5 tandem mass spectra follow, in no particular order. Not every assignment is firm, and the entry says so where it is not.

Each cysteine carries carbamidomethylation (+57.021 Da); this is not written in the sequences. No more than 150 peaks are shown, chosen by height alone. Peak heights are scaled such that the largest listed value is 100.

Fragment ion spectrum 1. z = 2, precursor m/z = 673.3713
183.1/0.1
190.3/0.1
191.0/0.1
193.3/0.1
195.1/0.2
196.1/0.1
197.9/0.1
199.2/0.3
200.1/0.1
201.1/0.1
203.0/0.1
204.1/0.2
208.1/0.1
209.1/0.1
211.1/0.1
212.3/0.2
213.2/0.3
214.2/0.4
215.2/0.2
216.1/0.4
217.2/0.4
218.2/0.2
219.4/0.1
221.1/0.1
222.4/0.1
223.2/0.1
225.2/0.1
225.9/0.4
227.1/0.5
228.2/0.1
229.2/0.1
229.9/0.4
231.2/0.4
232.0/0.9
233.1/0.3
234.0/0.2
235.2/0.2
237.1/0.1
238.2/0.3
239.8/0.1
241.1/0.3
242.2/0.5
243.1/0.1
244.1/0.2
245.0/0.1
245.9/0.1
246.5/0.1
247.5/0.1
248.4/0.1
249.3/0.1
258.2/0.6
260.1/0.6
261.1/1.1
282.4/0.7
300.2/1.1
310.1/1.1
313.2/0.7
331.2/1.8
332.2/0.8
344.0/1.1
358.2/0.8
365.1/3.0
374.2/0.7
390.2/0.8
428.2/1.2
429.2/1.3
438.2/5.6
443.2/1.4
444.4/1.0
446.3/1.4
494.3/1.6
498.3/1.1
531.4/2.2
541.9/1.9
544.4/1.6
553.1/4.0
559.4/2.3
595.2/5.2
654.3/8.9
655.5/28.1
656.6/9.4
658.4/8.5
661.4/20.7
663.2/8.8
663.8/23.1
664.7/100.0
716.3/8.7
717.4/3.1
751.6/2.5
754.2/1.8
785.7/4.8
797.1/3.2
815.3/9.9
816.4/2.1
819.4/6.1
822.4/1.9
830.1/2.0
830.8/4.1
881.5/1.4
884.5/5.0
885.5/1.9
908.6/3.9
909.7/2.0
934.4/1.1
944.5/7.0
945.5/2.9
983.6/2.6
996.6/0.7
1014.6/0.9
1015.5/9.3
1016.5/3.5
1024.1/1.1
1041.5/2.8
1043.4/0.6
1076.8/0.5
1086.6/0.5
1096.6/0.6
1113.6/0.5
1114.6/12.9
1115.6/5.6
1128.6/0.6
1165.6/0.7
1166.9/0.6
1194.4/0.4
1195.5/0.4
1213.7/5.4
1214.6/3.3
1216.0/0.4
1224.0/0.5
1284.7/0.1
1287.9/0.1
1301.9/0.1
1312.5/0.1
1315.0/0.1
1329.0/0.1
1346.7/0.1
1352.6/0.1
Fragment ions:
m/z 438.2: y3 +QER(+6.02)
m/z 553.1: y4 +D
m/z 716.3: y5 +Y
m/z 815.3: y6 +V
m/z 944.5: y7 +E
m/z 1015.5: y8 +A
m/z 1114.6: y9 +V
m/z 1213.7: y10 +V
m/z 531.4: b5
m/z 908.6: b8 +VYD
m/z 664.7: parent-H2O++
m/z 717.4: y5 iso1
m/z 816.4: y6 iso1
m/z 909.7: b8 iso1
m/z 945.5: y7 iso1
m/z 1016.5: y8 iso1
m/z 1115.6: y9 iso1
m/z 1214.6: y10 iso1
Peptide matches:
#1 K(+4.03)VVAEVYDQER(+6.02): confident
Modified residues: a SILAC label on K1 and a heavy SILAC label on R11
Elemental formula: C52[13C]6H90[2H]4N16O20
Bonds covered: 8 of 10
From protein: Poly(U)-binding-splicing factor PUF60 (PUF60, Q9UHX1)
Stretches of unproven order: Q9-R11

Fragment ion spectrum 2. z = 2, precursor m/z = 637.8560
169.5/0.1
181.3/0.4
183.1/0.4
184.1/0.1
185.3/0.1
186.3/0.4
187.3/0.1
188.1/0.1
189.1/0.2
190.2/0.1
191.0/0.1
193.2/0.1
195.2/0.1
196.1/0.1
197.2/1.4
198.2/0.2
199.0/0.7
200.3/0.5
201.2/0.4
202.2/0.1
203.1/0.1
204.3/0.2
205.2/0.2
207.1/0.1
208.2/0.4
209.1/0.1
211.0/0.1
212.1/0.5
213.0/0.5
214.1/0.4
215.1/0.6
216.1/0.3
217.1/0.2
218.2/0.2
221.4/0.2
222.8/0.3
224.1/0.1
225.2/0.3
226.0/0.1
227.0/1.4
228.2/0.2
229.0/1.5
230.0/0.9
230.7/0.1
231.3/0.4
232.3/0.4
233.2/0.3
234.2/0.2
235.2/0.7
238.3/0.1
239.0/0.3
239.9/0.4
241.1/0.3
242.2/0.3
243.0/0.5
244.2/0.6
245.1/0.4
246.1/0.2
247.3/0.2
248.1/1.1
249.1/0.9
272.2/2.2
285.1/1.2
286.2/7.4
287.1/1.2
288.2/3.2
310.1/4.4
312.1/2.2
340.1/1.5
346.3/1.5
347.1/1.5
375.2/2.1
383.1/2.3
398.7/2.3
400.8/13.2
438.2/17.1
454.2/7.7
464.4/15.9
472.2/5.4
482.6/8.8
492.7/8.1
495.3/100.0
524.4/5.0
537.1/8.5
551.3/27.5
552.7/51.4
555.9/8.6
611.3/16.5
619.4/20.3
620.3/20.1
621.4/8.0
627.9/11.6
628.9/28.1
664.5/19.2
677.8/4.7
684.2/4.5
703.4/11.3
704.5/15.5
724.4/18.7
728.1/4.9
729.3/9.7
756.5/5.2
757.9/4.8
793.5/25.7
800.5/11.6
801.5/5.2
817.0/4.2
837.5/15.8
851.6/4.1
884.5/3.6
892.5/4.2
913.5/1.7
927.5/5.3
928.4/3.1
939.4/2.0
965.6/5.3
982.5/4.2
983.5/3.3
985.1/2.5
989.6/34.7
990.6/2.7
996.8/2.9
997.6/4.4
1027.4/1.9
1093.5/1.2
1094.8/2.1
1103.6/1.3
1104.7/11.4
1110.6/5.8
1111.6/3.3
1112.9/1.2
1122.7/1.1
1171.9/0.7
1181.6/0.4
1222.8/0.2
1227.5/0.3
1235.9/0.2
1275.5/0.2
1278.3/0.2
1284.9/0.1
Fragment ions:
m/z 310.1: y2 +ER(+6.02)
m/z 438.2: y3 +Q
m/z 551.3: y4 +L
m/z 664.5: y5 +I
m/z 793.5: y6 +E
m/z 892.5: y7 +V
m/z 989.6: y8 +P
m/z 495.3: y8++
m/z 1104.7: y9 +D
m/z 552.7: y9++
m/z 286.2: b3 +GLD
m/z 383.1: b4 +P
m/z 611.3: b6 +VE
m/z 724.4: b7 +I
m/z 837.5: b8 +L
m/z 965.6: b9 +Q
m/z 454.2: a5
m/z 628.9: parent-H2O++
m/z 990.6: y8 iso1
Peptide matches:
#1 GLDPVEILQER(+6.02): confident
Modified residues: a heavy SILAC label on R11
Elemental formula: C49[13C]6H93N15O19
Bonds covered: 8 of 10
Stretches of unproven order: G1-L2, E10-R11

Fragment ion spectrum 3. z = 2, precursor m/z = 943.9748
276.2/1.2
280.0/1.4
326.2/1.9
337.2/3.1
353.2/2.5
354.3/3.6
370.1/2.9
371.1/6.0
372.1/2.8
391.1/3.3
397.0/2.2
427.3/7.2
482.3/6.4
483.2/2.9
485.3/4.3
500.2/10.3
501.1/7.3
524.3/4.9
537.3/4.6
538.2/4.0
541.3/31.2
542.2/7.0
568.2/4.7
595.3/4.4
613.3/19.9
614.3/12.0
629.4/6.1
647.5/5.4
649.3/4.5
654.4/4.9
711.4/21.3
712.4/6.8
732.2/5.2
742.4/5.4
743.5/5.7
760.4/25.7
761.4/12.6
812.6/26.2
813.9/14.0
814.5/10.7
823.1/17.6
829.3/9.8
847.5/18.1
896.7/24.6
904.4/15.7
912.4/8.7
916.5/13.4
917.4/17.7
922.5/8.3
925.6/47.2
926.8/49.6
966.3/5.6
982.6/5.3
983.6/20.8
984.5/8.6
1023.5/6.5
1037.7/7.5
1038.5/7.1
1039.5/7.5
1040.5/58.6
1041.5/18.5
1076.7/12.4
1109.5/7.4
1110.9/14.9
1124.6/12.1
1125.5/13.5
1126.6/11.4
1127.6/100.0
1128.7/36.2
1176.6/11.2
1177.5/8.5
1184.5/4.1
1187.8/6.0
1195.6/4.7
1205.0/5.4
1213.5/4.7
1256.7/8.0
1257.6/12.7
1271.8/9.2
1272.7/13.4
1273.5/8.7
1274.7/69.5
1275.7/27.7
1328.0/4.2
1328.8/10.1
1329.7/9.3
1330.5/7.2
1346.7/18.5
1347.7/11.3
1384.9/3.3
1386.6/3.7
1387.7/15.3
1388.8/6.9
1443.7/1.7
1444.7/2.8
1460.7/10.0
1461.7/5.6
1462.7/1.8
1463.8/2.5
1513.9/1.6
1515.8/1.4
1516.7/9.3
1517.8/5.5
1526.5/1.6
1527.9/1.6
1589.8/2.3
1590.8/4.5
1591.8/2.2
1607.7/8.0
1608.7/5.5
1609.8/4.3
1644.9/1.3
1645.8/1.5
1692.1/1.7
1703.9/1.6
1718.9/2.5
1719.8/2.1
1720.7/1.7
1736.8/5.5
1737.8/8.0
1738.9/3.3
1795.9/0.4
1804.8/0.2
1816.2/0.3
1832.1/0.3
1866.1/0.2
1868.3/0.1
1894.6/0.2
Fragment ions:
m/z 427.3: y3 +FEK(+4.03)
m/z 541.3: y4 +N
m/z 654.4: y5 +I
m/z 711.4: y6 +G
m/z 812.6: y7 +T
m/z 926.8: y8 +N
m/z 983.6: y9 +G
m/z 1040.5: y10 +G
m/z 1127.6: y11 +S
m/z 1274.7: y12 +F
m/z 1387.7: y13 +L
m/z 1516.7: y14 +E
m/z 823.1: y15++ +Q
m/z 371.1: b3 +LEQ
m/z 500.2: b4 +E
m/z 613.3: b5 +L
m/z 760.4: b6 +F
m/z 847.5: b7 +S
m/z 904.4: b8 +G
m/z 1176.6: b11 +GNT
m/z 1346.7: b13 +GI
m/z 1460.7: b14 +N
m/z 1607.7: b15 +F
m/z 1736.8: b16 +E
m/z 524.3: y4-NH3
m/z 1023.5: y10-NH3
m/z 1109.5: y11-H2O
m/z 1256.7: y12-H2O
m/z 1257.6: y12-NH3
m/z 353.2: b3-H2O
m/z 354.3: b3-NH3
m/z 482.3: b4-H2O
m/z 595.3: b5-H2O
m/z 742.4: b6-H2O
m/z 743.5: b6-NH3
m/z 829.3: b7-H2O
m/z 1328.8: b13-H2O
m/z 1443.7: b14-NH3
m/z 1589.8: b15-H2O
m/z 1590.8: b15-NH3
m/z 1718.9: b16-H2O
m/z 542.2: y4 iso1
m/z 712.4: y6 iso1
m/z 761.4: b6 iso1
m/z 984.5: y9 iso1
m/z 1041.5: y10 iso1
m/z 1128.7: y11 iso1
m/z 1177.5: b11 iso1
m/z 1275.7: y12 iso1
m/z 1347.7: b13 iso1
m/z 1388.8: y13 iso1
m/z 1461.7: b14 iso1
m/z 1517.8: y14 iso1
m/z 1591.8: b15-NH3 iso1
m/z 1608.7: b15 iso1
Peptide matches:
#1 LEQELFSGGNTGINFEK(+4.03): confident
Modified residues: a SILAC label on K17
Elemental formula: C83H123[2H]4N21O29
Bonds covered: 15 of 16
Stretches of unproven order: L1-E2

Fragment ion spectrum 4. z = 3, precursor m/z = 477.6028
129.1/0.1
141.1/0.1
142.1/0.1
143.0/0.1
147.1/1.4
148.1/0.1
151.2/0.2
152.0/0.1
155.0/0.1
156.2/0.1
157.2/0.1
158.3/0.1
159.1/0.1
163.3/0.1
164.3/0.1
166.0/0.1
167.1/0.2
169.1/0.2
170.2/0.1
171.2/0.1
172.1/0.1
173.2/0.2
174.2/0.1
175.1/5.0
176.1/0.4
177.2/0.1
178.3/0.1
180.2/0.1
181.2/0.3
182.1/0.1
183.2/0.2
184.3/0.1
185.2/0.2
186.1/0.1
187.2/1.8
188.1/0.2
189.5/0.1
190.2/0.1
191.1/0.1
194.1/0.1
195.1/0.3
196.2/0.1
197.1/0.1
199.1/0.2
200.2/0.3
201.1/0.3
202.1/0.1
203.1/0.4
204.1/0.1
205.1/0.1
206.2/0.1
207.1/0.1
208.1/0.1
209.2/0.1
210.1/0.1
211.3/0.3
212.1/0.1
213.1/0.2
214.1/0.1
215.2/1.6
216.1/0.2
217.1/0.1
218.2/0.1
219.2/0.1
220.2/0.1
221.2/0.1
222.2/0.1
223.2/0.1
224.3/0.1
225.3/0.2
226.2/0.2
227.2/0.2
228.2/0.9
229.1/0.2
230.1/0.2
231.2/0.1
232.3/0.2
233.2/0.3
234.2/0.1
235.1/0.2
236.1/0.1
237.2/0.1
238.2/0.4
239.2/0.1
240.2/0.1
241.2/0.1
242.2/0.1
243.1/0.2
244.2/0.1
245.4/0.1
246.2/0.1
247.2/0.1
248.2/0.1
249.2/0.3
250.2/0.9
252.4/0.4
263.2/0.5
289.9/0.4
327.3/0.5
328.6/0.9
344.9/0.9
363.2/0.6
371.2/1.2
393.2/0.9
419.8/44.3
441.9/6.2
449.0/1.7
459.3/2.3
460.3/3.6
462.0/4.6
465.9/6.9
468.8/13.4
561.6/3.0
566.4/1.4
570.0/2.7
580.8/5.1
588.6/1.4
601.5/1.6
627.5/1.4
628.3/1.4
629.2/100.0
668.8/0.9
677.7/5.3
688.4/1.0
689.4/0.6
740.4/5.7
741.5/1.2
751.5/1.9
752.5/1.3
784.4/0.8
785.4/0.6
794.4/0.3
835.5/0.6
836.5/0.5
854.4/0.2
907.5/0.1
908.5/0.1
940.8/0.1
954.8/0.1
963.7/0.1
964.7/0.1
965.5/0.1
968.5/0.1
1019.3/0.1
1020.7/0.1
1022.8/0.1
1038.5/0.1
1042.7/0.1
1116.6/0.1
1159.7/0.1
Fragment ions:
m/z 580.8: y10++
m/z 629.2: y11++ +P
m/z 419.8: y11+++
m/z 175.1: b2 +SS
Peptide matches:
#1 SSPPVQFSLLHSK(+4.03): doubtful

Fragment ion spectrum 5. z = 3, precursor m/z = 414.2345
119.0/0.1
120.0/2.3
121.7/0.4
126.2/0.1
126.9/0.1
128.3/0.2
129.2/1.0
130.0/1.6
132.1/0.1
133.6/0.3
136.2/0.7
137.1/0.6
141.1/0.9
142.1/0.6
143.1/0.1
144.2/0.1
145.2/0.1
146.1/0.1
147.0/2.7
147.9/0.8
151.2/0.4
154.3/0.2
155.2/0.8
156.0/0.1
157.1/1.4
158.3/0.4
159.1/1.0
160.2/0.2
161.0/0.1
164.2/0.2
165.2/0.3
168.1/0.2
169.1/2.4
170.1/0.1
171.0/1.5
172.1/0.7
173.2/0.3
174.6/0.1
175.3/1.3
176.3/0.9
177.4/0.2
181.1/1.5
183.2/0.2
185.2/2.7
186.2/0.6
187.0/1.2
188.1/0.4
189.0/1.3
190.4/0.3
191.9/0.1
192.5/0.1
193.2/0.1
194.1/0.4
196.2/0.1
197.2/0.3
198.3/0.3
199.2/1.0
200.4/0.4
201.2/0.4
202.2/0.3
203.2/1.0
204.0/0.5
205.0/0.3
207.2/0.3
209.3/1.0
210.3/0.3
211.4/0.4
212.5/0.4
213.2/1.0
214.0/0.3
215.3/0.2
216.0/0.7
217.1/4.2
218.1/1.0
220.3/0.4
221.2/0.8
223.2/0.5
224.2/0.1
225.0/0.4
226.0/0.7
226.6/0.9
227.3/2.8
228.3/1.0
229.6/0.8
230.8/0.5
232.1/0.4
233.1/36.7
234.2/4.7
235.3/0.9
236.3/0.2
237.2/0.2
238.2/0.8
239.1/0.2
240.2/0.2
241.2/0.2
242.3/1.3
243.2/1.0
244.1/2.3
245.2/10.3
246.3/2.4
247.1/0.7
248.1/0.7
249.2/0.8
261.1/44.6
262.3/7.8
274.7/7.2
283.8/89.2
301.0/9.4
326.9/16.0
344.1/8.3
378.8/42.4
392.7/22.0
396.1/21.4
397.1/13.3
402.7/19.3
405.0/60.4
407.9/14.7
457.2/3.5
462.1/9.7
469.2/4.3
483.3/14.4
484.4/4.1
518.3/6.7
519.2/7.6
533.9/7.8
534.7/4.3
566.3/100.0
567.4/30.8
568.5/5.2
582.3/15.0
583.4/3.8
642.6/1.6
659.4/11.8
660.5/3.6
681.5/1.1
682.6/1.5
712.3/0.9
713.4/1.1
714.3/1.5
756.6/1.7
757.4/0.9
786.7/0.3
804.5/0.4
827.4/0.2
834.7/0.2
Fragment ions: no assignments
Peptide matches: unidentified

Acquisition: Origin (species): Homo sapiens. Digestion: trypsin. Instrument = LTQ Orbitrap Elite. Low-resolution MS/MS; allow 0.5 m/z on fragment masses.